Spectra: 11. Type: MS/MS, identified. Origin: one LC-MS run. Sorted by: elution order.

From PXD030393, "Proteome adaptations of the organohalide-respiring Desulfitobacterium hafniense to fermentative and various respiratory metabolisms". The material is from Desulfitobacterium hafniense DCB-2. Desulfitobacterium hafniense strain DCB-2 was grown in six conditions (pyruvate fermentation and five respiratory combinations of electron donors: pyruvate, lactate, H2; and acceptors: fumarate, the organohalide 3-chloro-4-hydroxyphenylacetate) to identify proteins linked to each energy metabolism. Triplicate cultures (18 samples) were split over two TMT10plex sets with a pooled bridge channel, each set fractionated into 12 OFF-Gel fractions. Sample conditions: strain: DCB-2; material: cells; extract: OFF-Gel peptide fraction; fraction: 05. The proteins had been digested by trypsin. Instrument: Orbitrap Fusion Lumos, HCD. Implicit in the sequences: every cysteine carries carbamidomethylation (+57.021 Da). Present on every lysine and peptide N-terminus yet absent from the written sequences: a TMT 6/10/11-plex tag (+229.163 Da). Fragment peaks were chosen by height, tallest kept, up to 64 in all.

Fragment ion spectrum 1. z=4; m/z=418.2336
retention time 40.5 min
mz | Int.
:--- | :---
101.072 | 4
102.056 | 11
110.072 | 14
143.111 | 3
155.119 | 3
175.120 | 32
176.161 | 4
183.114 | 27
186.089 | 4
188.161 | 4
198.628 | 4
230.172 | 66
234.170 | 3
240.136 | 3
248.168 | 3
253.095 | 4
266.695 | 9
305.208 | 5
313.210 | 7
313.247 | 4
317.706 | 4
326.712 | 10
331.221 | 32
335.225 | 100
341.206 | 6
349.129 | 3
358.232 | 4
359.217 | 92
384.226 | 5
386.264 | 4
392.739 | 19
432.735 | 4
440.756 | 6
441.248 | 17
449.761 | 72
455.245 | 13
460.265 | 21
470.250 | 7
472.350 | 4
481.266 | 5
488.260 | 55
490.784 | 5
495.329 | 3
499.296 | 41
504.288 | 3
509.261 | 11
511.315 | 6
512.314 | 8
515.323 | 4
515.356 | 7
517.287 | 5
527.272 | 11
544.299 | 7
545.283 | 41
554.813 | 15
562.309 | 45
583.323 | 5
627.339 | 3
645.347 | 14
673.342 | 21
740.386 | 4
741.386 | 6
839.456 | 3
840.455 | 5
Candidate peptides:
* EEGQVNDHKR (prob. 99%)
Peaks accounted for: 335.225: y3++, 359.217: b1, 449.761: y5++, 230.172: whole tag, 488.260: b2, 545.283: b3, 499.296: y6++, 331.221: a1, 175.120: y1, 673.342: b4, 460.265: a2, 392.739: y4++, 441.248: y5-NH3++, 554.813: y7-NH3++, 645.347: a4, 110.072: immonium H, 102.056: immonium E, 527.272: b3-H2O, 326.712: y3-NH3++, 266.695: y2++, 470.250: b2-H2O, 515.356: y2-NH3, 440.756: y5-H2O++, 583.323: y8-NH3++, 490.784: y6-NH3++, 384.226: y4-NH3++, 517.287: a3, 253.095: internal DH, 101.072: immonium Q, 186.089: internal GQ, 495.329: internal HK

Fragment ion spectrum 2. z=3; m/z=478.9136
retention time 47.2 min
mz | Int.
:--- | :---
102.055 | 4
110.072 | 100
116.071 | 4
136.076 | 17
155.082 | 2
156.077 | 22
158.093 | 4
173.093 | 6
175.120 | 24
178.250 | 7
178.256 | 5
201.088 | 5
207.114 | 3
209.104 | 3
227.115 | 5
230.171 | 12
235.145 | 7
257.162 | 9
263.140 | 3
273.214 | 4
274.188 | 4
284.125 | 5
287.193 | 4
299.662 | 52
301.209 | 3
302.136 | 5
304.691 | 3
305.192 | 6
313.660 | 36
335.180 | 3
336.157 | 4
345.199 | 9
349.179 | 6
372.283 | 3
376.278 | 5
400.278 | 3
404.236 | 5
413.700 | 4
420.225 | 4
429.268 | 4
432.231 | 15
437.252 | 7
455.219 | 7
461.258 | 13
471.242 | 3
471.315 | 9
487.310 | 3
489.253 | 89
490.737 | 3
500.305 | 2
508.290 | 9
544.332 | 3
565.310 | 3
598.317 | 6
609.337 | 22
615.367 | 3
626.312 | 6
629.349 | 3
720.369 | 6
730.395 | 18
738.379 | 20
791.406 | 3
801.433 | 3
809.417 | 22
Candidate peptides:
* DSGHAETAYVR (prob. 99%)
Peaks accounted for: 110.072: immonium H, 489.253: b3, 313.660: b4++, 175.120: y1, 809.417: y7, 609.337: y5, 738.379: y6, 136.076: immonium Y, 432.231: b2, 461.258: a3, 230.171: whole tag, 345.199: b1, 508.290: y4, 257.162: y2-NH3, 455.219: b7-H2O++, 437.252: y3, 235.145: internal YV-CO, 173.093: internal TA, 720.369: y6-H2O, 349.179: b5++, 626.312: b4, 598.317: a4, 284.125: internal AET-H2O, 302.136: internal AET, 404.236: a2, 201.088: internal AE, 102.055: immonium E, 336.157: internal TAY, 158.093: y1-NH3, 420.225: y3-NH3, 413.700: b6++, 274.188: y2, 471.242: b3-H2O, 209.104: internal HA, 263.140: internal YV, 791.406: y7-H2O, 490.737: b8-H2O++, 155.082: internal TA-H2O

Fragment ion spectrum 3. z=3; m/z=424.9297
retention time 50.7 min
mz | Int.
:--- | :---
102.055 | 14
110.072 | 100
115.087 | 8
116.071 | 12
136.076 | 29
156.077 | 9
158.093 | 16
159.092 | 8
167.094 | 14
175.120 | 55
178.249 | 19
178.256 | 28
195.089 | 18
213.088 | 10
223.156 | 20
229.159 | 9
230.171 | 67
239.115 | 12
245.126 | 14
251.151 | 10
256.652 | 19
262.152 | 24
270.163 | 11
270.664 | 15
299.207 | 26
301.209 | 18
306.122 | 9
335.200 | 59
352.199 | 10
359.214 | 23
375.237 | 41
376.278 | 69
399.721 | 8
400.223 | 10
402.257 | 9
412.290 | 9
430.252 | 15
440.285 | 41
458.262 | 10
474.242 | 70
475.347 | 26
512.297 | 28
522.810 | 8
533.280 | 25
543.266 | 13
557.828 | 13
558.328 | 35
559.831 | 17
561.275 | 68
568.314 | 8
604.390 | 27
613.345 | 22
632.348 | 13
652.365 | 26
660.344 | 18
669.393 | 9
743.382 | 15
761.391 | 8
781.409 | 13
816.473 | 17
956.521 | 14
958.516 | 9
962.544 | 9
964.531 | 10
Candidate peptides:
* ARPDEVK (prob. 98%)
Peaks accounted for: 376.278: y1, 230.171: whole tag, 335.200: b4++, 440.285: b2-NH3, 604.390: y3, 475.347: y2, 652.365: b4-NH3, 301.209: b1, 816.473: y5, 102.055: immonium E, 781.409: b5-NH3, 400.223: y5-NH3++, 229.159: b2++, 669.393: b4, 399.721: b5++
Probable co-eluting peptide: EDSVTHISR, 3+, precursor 424.90. Ions: 175.120: y1, 262.152: y2, 375.237: y3, 474.242: b2, 512.297: y4, 561.275: b3, 613.345: y5, 660.344: b4, 761.391: b5

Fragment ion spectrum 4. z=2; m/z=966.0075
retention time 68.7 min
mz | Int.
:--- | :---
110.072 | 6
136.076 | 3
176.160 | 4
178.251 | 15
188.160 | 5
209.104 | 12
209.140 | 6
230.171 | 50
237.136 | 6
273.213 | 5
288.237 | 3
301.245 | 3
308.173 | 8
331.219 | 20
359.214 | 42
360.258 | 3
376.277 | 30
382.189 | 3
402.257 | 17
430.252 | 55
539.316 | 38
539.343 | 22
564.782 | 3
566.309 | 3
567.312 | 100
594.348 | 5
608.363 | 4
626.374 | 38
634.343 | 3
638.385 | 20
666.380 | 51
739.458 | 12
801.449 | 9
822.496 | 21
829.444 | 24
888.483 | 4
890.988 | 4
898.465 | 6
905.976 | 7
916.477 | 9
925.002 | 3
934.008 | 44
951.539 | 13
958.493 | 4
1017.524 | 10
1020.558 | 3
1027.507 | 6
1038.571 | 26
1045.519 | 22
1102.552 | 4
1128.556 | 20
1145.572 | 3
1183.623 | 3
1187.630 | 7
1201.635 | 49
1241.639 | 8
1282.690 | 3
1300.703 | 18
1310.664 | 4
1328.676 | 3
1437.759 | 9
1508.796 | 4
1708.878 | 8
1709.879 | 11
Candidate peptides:
* EAHVYSEM(+15.99)ISYK (prob. 99%)
Peaks accounted for: 567.312: b3, 430.252: b2, 666.380: b4, 230.171: whole tag, 1201.635: y8-CH4SO, 934.008: parent-CH4SO++, 359.214: b1, 626.374: y3, 539.316: a3, 376.277: y1, 1038.571: y7-CH4SO, 829.444: b5, 539.343: y2, 1045.519: b7, 822.496: y5-CH4SO, 1128.556: b8-CH4SO, 638.385: a4, 331.219: a1, 1300.703: y9-CH4SO, 402.257: a2, 951.539: y6-CH4SO, 739.458: y4, 209.104: internal AH, 1017.524: a7, 916.477: b6, 801.449: a5, 1437.759: y10-CH4SO, 1241.639: b9-CH4SO, 308.173: internal AHV, 237.136: internal HV, 898.465: b6-H2O, 209.140: internal HV-CO, 1027.507: b7-H2O, 110.072: immonium H, 608.363: y3-H2O, 1508.796: y11-CH4SO, 888.483: a6, 1328.676: b10-CH4SO, 136.076: immonium Y

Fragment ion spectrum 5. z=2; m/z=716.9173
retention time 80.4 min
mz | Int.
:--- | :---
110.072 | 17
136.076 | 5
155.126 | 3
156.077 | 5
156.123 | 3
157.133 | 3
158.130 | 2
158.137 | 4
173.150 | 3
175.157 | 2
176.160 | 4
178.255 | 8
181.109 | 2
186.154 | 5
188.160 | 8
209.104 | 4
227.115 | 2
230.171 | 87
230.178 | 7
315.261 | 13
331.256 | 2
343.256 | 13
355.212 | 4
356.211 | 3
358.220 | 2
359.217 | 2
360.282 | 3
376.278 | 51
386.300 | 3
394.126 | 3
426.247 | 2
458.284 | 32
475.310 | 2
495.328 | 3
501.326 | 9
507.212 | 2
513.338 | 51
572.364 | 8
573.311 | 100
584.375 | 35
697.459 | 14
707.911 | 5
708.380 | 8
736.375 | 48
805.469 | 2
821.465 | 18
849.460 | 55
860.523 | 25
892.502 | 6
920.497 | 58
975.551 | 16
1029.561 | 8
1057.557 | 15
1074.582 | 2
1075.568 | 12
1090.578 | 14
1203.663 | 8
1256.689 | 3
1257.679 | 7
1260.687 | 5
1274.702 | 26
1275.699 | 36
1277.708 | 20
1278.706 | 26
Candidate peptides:
* LDDYLAHK (prob. 99%)
Peaks accounted for: 573.311: b3, 230.171: whole tag, 920.497: b6, 849.460: b5, 376.278: y1, 513.338: y2, 736.375: b4, 584.375: y3, 458.284: b2, 860.523: y5, 821.465: a5, 110.072: immonium H, 975.551: y6, 1057.557: b7, 1090.578: y7, 697.459: y4, 343.256: b1, 315.261: a1, 708.380: a4, 1029.561: a7, 892.502: a6, 707.911: parent-H2O++, 136.076: immonium Y, 209.104: internal AH, 394.126: internal DDY, 495.328: y2-H2O, 181.109: internal AH-CO, 507.212: internal DDYL

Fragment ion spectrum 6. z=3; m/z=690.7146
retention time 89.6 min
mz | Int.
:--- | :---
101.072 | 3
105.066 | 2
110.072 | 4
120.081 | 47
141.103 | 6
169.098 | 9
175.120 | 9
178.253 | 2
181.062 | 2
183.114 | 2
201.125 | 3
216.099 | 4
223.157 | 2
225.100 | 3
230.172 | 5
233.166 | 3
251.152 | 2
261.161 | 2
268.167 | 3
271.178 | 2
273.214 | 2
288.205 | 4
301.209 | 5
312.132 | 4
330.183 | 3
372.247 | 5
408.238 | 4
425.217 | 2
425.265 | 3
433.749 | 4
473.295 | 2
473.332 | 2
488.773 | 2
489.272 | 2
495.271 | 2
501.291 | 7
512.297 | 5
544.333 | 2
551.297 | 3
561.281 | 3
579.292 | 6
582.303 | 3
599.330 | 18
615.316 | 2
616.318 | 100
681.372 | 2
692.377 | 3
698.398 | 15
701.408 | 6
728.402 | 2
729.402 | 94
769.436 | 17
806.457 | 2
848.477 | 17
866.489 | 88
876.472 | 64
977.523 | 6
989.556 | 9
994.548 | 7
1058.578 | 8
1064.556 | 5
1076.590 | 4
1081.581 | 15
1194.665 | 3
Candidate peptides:
* AAEDLFLSQPAVSSHIR (prob. 99%)
Peaks accounted for: 616.318: b4, 729.402: b5, 866.489: y8, 876.472: b6, 120.081: immonium F, 599.330: y5, 848.477: y8-H2O, 769.436: y7, 1081.581: y10, 698.398: y6, 169.098: internal PA, 175.120: y1, 989.556: b7, 1058.578: b8-H2O, 501.291: b3, 994.548: y9, 701.408: a5, 579.292: internal PAVSSH, 141.103: internal PA-CO, 977.523: y9-NH3, 301.209: b1, 1064.556: y10-NH3, 512.297: y4, 372.247: b2, 230.172: whole tag, 433.749: y8++, 408.238: y3-NH3, 312.132: internal SSH, 216.099: internal SQ, 110.072: immonium H, 288.205: y2, 1076.590: b8, 425.265: y3, 233.166: internal LF-CO, 101.072: immonium Q, 582.303: y5-NH3, 225.100: internal SH, 201.125: internal LS, 1194.665: y11, 268.167: internal PAV, 251.152: internal HI, 223.157: internal HI-CO, 425.217: internal SSHI, 473.295: a3, 273.214: a1, 489.272: internal DLFL, 488.773: y9-H2O++, 261.161: internal LF, 495.271: y4-NH3, 681.372: y6-NH3, 183.114: internal LS-H2O, 271.178: y2-NH3

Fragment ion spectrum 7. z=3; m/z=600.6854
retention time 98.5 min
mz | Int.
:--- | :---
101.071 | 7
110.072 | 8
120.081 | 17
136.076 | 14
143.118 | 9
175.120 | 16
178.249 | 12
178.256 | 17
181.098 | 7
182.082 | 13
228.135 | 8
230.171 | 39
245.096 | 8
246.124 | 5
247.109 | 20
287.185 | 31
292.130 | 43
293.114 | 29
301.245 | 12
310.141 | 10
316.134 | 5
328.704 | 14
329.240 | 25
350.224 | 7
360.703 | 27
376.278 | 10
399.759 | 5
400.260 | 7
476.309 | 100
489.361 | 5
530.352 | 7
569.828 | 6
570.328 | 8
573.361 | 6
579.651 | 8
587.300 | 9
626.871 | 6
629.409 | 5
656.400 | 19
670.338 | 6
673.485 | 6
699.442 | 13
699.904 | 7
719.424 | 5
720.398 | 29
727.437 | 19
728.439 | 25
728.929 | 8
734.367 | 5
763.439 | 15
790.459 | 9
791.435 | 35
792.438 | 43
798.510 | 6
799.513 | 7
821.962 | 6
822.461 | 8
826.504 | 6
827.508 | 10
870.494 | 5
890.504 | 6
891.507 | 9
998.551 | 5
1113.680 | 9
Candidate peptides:
* DADRPIIAGIFLNR (prob. 90%)
Peaks accounted for: 230.171: whole tag, 120.081: immonium F, 175.120: y1, 1113.680: y10, 790.459: y7, 570.328: b9++ isotope, 699.904: b11++, 569.828: b9++, 670.338: b4-NH3, 719.424: y6

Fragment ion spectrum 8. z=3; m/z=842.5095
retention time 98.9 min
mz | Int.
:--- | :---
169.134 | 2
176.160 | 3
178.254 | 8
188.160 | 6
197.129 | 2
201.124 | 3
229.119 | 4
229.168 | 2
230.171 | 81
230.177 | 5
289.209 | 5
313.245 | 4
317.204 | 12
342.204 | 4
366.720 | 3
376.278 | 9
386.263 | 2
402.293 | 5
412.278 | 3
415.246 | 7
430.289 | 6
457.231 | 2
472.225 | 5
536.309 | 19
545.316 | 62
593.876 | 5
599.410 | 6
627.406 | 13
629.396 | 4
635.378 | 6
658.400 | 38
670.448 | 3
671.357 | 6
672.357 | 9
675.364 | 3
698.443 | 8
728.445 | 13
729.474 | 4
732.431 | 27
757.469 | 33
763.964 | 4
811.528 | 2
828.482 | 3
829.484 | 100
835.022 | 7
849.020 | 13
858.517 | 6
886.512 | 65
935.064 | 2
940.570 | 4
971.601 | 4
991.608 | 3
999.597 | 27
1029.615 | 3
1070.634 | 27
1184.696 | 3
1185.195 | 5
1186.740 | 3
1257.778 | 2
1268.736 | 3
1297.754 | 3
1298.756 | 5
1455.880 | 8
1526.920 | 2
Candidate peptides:
* SLDLVEIAPTAKPPVCK (prob. 99%)
Peaks accounted for: 829.484: y5, 230.171: whole tag, 886.512: b6, 545.316: b3, 658.400: b4, 757.469: b5, 999.597: b7, 1070.634: b8, 732.431: y4, 536.309: y2, 728.445: y9++, 849.020: b12++, 627.406: internal PTAK, 317.204: b1, 376.278: y1, 1455.880: y9, 415.246: y5++, 858.517: a6, 430.289: b2, 635.378: y3, 593.876: y6++, 289.209: a1, 402.293: a2, 763.964: y10++, 342.204: internal LDL, 229.119: internal LD, 629.396: y7++, 971.601: a7, 729.474: a5, 1186.740: y6, 366.720: y4++, 201.124: internal LD-CO, 412.278: b2-H2O, 1268.736: b10, 1526.920: y10, 197.129: internal PV, 457.231: internal DLVE, 1257.778: y7, 169.134: internal PV-CO

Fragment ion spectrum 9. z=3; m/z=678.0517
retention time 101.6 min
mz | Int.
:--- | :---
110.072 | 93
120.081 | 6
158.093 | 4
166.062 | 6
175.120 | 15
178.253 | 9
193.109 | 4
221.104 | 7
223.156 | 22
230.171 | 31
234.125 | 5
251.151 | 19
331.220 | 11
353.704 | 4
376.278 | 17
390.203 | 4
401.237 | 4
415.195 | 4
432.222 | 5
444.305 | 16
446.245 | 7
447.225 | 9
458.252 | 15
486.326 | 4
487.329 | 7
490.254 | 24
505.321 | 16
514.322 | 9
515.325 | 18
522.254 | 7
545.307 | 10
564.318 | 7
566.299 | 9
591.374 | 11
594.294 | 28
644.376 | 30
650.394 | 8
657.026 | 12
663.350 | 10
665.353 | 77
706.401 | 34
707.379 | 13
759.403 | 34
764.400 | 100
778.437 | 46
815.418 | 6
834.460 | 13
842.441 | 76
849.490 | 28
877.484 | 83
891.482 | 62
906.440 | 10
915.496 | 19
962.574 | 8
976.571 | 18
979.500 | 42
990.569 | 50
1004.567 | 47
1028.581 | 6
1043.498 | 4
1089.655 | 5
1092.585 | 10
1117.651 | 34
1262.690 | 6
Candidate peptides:
* TIFDQGLLHICEK (prob. 99%)
Peaks accounted for: 110.072: immonium H, 665.353: y3, 891.482: b6, 1004.567: b7, 778.437: y4, 706.401: b4, 1117.651: b8, 230.171: whole tag, 223.156: internal LH-CO, 915.496: y5, 251.151: internal LH, 976.571: a7, 376.278: y1, 505.321: y2, 444.305: b2, 458.252: y5++, 834.460: b5, 331.220: b1, 591.374: b3, 120.081: immonium F, 1028.581: y6, 1089.655: a8

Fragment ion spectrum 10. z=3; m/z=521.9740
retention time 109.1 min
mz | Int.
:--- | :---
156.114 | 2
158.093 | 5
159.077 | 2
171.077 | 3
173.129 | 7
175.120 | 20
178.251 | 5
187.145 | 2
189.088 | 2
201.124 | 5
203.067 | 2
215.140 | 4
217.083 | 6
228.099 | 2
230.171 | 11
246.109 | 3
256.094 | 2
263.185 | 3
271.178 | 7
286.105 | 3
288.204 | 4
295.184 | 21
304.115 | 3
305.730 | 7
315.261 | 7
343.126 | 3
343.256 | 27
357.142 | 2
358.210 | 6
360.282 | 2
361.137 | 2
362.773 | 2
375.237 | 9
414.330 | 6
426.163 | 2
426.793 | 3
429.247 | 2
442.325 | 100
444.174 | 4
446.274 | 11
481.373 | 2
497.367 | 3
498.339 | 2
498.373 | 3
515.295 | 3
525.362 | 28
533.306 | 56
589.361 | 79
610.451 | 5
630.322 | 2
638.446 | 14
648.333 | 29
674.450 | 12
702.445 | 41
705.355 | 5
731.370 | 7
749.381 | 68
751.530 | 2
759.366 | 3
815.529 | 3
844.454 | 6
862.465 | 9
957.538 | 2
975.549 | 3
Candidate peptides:
* LVM(+15.99)LLTDSASIR (prob. 99%)
Peaks accounted for: 442.325: b2, 589.361: b3, 749.381: y7, 533.306: y5, 702.445: b4, 648.333: y6, 525.362: b3-CH4SO, 343.256: b1, 175.120: y1, 638.446: b4-CH4SO, 674.450: a4, 446.274: y4, 230.171: whole tag, 375.237: y3, 862.465: y8, 315.261: a1, 731.370: y7-H2O, 173.129: internal SI-CO, 271.178: y2-NH3, 844.454: y8-H2O, 358.210: y3-NH3, 414.330: a2, 217.083: internal TD, 158.093: y1-NH3, 201.124: internal SI, 215.140: internal LT, 288.204: y2, 304.115: internal TDS, 286.105: internal TDS-H2O, 975.549: y9, 515.295: y5-H2O, 815.529: b5, 246.109: internal SAS, 751.530: b5-CH4SO, 189.088: internal TD-CO, 228.099: internal SAS-H2O, 159.077: internal SA, 630.322: y6-H2O, 203.067: internal DS, 361.137: internal DSAS, 187.145: internal LT-CO, 957.538: y9-H2O, 429.247: y4-NH3

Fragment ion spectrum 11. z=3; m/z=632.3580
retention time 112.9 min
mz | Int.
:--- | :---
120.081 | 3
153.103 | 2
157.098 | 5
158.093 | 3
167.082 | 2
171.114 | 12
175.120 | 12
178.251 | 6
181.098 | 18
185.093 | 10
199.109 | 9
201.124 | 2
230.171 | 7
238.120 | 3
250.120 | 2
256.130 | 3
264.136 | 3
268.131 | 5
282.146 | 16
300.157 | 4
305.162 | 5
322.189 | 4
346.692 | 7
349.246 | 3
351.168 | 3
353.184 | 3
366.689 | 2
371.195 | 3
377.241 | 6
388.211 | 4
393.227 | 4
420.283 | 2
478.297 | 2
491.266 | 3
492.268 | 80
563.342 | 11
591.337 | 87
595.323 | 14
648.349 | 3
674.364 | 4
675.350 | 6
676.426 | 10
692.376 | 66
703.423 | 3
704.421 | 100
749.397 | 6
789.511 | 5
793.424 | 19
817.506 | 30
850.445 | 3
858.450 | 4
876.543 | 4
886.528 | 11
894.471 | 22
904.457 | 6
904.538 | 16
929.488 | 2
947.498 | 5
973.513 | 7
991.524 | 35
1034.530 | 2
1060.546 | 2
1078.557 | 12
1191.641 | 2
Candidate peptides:
* FDVLLSPTTPTTAFR (prob. 99%)
Peaks accounted for: 704.421: b4, 591.337: b3, 492.268: b2, 692.376: y6, 991.524: y9, 817.506: b5, 894.471: y8, 793.424: y7, 181.098: internal PT-H2O, 904.538: b6, 282.146: internal PTT-H2O, 595.323: y5, 1078.557: y10, 175.120: y1, 171.114: internal PT-CO, 886.528: b6-H2O, 563.342: a3, 676.426: a4, 185.093: internal SP, 199.109: internal PT, 346.692: y6++, 230.171: whole tag, 973.513: y9-H2O, 377.241: b1, 675.350: y6-NH3, 305.162: y2-NH3, 157.098: internal SP-CO, 789.511: a5, 393.227: y3, 300.157: internal PTT, 674.364: y6-H2O, 876.543: a6, 322.189: y2, 388.211: y7-H2O++, 371.195: internal PTTA, 158.093: y1-NH3, 349.246: a1, 120.081: immonium F, 1191.641: y11, 167.082: internal SP-H2O, 1060.546: y10-H2O, 201.124: internal LS